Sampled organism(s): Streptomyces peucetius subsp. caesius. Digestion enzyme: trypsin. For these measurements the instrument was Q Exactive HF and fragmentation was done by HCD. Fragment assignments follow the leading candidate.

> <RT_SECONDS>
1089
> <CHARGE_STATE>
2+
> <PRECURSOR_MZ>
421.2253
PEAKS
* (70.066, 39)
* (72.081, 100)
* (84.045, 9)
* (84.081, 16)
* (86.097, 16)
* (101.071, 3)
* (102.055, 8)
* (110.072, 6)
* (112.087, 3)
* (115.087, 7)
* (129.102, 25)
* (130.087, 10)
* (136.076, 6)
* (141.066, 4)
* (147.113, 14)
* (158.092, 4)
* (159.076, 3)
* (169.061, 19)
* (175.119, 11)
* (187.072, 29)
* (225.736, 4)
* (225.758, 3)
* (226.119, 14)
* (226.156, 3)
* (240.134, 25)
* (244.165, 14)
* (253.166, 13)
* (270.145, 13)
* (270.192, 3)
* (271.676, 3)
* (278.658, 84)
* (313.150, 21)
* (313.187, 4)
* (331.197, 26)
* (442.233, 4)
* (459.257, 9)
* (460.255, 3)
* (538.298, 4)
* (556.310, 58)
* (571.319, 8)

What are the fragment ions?
- y1 +K, 147.113
- y2 +P, 244.165
- y3 +S, 331.197
- y4 +Q, 459.257
- y5 +P, 556.310
- y5 2+, 278.658
- b2 +EG, 187.072
- y1-H2O, 129.102
- y1-NH3, 130.087
- y2-H2O, 226.156
- y3-H2O, 313.187
- y4-NH3, 442.233
- y5-H2O, 538.298
- y5-NH3 2+, 270.145
- b2-H2O, 169.061
- a1, 102.055
- a2, 159.076
- internal PQ, 226.119
- internal PQS, 313.150
- P immonium, 70.066
- V immonium, 72.081
- E-H2O immonium, 84.045
- K-NH3 immonium, 84.081
- Q immonium, 101.071

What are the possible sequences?
EGVPQSPK
Confidence: high, 99%

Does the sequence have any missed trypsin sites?
The peptide contains none.

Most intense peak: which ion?
m/z 72.081 = V immonium; the immonium ion of valine.

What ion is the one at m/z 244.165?
m/z 244.165 is due to y2, that is, the last 2 residues (PK), charge 1+.